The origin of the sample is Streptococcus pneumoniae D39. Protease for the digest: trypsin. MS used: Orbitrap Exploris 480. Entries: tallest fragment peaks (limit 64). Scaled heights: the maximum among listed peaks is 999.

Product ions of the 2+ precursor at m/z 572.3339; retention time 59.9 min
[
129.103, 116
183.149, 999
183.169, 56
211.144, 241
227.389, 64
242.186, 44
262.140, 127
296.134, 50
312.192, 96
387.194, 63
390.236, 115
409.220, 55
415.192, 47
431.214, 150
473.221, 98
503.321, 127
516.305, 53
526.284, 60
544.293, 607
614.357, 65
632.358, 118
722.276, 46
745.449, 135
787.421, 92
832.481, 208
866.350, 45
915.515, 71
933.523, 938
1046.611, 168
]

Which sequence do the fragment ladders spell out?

Since the precursor at m/z 572.3339 has charge 2+, its neutral mass is 1142.653 Da.

y ladder, starting at 19.018 for water plus a proton, read from the C-terminus:
y2 262.140: +243.122 = a gap consistent with D + K, or R + S
y3 390.236: +128.096 = K
y4 503.321: +113.085 = L/I
y5 632.358: +129.037 = E
y6 745.449: +113.091 = L/I
y7 832.481: +87.032 = S
y8 933.523: +101.042 = T
y9 1046.611: +113.088 = L/I
From the final y ion to the whole peptide (MH+): 97.05 = P

b ions read from the N-terminal end; the starting point is a proton (1.007):
b2 211.144: +210.137 = a gap consistent with L/I + P
b3 312.192: +101.048 = T

These singly charged ions give only part of the sequence: PLTSLELK<gap 243.122>. Leu and Ile weigh the same, so both are written L.

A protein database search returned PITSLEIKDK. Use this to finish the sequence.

243.122: DK, 243.122 by calculation
The whole peptide comes to 1142.655 Da, against 1142.653 measured.

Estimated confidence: 99%
Assigned peaks:
mz,ion
129.10,y1-H2O
183.15,a2
211.14,b2
242.19,int. IK
262.14,y2
312.19,b3
390.24,y3
431.21,int. TSLE
503.32,y4
614.36,y5-H2O
632.36,y5
745.45,y6
832.48,y7
915.52,y8-H2O
933.52,y8
1046.61,y9